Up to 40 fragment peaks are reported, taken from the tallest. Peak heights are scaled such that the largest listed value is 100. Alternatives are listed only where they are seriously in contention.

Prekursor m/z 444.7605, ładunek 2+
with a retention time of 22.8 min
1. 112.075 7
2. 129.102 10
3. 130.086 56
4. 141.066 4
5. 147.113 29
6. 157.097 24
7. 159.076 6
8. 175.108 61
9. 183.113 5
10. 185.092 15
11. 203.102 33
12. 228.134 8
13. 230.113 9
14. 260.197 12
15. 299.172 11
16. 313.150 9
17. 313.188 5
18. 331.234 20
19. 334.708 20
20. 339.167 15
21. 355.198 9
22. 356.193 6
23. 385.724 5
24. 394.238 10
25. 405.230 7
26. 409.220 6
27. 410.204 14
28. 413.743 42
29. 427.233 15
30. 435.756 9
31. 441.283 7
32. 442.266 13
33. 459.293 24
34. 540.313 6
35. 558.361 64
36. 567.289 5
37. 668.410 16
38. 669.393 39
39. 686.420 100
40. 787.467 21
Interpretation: TTQVQAIK
Conf.: very high
Modified residues: none | Calculated monoisotopic mass: 887.5076 Da | Mass error: -1.3 ppm | Cleavages seen: 7 of 7 | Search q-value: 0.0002 | Neutral mass: 887.506 Da | Residues whose order the peaks leave open: none
Marked peaks:
147.113 → y1
260.197 → y2
331.234 → y3
459.293 → y4
558.361 → y5
686.420 → y6
787.467 → y7
394.238 → y7^2
203.102 → b2
129.102 → y1-H2O
130.086 → y1-NH3
441.283 → y4-H2O
442.266 → y4-NH3
669.393 → y6-NH3
385.724 → y7-NH3^2
185.092 → b2-H2O
313.150 → b3-H2O
175.108 → a2
435.756 → prec-H2O^2
228.134 → internal QV
230.113 → internal TQ
299.172 → internal VQA
313.188 → internal QAI
356.193 → internal QVQ
427.233 → internal QVQA

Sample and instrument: Organisms in this study: Yarrowia lipolytica and Rhodotorula toruloides. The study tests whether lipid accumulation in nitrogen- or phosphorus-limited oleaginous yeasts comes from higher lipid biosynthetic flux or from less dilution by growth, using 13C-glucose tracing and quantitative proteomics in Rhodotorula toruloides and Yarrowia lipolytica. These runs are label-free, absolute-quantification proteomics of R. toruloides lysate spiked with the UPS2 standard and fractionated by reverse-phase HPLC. Sample details: strain: IFO0880; material: cells; method: label-free data-dependent acquisition, Orbitrap Fusion Lumos. Enzyme: trypsin. The technique used to fragment the peptides was HCD.